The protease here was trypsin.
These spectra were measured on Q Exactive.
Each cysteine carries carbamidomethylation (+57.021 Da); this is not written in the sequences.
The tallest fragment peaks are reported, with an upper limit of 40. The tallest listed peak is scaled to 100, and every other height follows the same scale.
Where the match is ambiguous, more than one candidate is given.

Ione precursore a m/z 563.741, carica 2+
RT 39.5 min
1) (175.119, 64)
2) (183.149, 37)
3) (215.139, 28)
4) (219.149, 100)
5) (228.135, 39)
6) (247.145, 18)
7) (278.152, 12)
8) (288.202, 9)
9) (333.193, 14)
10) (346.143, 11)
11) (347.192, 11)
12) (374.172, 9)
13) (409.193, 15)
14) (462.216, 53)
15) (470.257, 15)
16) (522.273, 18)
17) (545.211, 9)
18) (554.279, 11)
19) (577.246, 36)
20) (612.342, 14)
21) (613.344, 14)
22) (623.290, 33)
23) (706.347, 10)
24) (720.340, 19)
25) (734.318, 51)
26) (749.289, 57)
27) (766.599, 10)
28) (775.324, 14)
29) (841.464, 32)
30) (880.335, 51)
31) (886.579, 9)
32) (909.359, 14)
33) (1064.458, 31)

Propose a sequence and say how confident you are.
VFMGDN(+0.98)DAEK 99%

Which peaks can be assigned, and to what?
- a2, 219.149
- b2, 247.145
- y3, 347.192
- y4, 462.216
- y5, 577.246
- y7, 749.289
- y8, 880.335

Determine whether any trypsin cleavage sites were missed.
Zero missed sites.

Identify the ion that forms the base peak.
The signal at m/z 219.149 corresponds to a2, namely the first 2 residues (VF), charge 1+, minus CO.

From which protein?
complement subcomponent C1r (c1r, A0ABM3DC40), residues 512 to 521.